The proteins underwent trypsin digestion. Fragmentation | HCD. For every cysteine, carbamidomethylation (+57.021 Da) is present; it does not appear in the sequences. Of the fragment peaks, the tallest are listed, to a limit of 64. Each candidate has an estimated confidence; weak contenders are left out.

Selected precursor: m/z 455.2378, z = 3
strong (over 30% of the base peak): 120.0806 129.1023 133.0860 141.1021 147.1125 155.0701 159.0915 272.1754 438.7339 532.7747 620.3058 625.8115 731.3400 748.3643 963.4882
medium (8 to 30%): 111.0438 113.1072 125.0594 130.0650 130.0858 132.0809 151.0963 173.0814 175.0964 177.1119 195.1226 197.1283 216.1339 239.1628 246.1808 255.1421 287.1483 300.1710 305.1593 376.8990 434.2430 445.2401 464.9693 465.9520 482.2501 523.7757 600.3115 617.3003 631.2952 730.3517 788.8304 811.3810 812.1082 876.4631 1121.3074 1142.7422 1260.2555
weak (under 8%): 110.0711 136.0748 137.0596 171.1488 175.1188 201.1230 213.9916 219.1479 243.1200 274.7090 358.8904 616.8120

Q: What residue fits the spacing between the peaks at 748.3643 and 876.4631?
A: The gap is 128.0988, which matches lysine (K), residue mass 128.0950.

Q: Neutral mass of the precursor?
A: Evaluating 3 × (m/z − 1.00728) gives 1362.692 Da.

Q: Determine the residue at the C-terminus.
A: It is lysine (K).

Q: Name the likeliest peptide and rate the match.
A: IWTSKQGEGMVK
P(correct): 0.99

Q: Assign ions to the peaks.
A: y1-H2O = 129.1023 | y1-NH3 = 130.0858 | y1 = 147.1125 | imm W = 159.0915 | internal SK = 216.1339 | y2 = 246.1808 | a2 = 272.1754 | b2 = 300.1710 | y4 = 434.2430 | y8++ = 438.7339 | internal TSKQ = 445.2401 | y9++ = 482.2501 | y10++ = 532.7747 | y11-H2O++ = 616.8120 | y11-NH3++ = 617.3003 | y6 = 620.3058 | y11++ = 625.8115 | y7-H2O = 730.3517 | y7-NH3 = 731.3400 | y7 = 748.3643 | y8 = 876.4631 | y9 = 963.4882

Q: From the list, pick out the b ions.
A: b2.